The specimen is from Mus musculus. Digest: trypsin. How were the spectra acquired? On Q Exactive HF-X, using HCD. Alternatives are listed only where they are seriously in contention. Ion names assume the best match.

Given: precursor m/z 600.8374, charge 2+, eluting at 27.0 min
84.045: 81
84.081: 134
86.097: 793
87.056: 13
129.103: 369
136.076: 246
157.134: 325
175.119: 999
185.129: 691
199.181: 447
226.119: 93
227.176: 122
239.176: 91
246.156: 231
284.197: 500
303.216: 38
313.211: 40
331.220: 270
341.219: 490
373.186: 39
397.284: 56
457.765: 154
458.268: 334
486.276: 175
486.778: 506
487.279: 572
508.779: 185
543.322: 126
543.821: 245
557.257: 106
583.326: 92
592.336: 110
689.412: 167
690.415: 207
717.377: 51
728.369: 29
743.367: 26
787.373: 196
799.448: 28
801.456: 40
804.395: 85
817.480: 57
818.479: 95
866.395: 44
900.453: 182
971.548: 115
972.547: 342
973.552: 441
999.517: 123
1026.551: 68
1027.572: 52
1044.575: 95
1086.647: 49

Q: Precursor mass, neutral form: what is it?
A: 1199.660 Da, found by subtracting 1.00728 from the m/z and multiplying the difference by 2.

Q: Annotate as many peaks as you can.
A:
* 84.05 = E-H2O immonium
* 86.10 = L/I immonium
* 157.13 = a(2)
* 175.12 = y(1)
* 185.13 = b(2)
* 284.20 = b(3)
* 313.21 = y(2)-H2O
* 331.22 = y(2)
* 341.22 = int(VIQ)
* 373.19 = int(SER)
* 397.28 = b(4)
* 508.78 = y(8)++
* 787.37 = y(6)-NH3
* 804.40 = y(6)
* 900.45 = y(7)-NH3
* 999.52 = y(8)-NH3
* 1026.55 = b(9)

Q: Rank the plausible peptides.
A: ALVIQESERR
Confidence: confident, 98%
Other contenders: none close